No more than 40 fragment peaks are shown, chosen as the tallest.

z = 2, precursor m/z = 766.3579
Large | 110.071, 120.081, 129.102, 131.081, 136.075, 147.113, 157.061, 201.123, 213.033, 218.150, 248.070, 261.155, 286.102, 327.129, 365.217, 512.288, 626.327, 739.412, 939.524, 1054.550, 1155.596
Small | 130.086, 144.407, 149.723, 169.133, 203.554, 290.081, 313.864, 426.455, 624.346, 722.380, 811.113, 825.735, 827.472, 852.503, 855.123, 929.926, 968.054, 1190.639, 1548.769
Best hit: SC[Carbamidomethyl]ETDSLINFFAK
P(correct): 99%
Precursor error: -0.8 ppm | Backbone bonds with an ion: 11 of 12 | Protein: SEC24 homolog D, COPII coat complex component (SEC24D, A0A671YUA6) | Location: 878-890 | Species: Sparus aurata | Observed mass: 1530.701 Da
Interpreted peaks: {"imm. F": 120.081, "y1-H2O": 129.102, "y1-NH3": 130.086, "y1": 147.113, "y2-NH3": 201.123, "y2": 218.150, "b2": 248.070, "int(C[Carbamidomethyl]E)": 290.081, "y3": 365.217, "y4": 512.288, "y5": 626.327, "y6-NH3": 722.380, "y6": 739.412, "y7": 852.503, "y8": 939.524, "y9": 1054.550, "y10": 1155.596}

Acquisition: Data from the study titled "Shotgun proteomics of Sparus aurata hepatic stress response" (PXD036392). This sample is of Sparus aurata origin. Sample conditions: material: liver; trial: net handling; time: 45 days. The sample was digested using trypsin. Instrument = Q Exactive.